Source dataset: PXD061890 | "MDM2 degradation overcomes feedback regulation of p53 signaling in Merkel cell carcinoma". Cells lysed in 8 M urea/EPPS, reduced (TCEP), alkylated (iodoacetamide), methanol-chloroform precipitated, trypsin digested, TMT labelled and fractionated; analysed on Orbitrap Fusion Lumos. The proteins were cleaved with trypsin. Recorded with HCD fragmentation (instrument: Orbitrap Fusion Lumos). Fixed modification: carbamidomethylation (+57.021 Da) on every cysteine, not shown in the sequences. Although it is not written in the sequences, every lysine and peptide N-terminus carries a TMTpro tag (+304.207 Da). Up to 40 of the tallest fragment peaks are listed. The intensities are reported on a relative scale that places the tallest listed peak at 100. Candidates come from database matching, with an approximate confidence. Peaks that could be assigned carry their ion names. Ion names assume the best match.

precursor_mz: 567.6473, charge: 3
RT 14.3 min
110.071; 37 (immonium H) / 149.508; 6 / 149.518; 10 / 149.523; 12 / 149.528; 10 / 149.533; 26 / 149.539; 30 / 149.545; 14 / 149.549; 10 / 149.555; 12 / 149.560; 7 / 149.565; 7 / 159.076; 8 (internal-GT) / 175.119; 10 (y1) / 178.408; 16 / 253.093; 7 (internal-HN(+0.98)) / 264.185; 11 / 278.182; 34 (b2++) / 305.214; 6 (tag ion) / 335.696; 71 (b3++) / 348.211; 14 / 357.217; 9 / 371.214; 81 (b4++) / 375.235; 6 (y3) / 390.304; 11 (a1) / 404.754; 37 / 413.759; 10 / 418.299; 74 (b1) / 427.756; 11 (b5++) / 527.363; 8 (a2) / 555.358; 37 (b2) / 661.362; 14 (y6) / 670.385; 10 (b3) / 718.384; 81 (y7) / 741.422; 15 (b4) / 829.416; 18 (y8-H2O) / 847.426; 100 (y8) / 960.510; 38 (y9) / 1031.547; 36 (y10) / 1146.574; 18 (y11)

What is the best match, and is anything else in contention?
LHN(+0.98)AIEGGTQLSR
Certainty: 99%
Alternatives: nothing close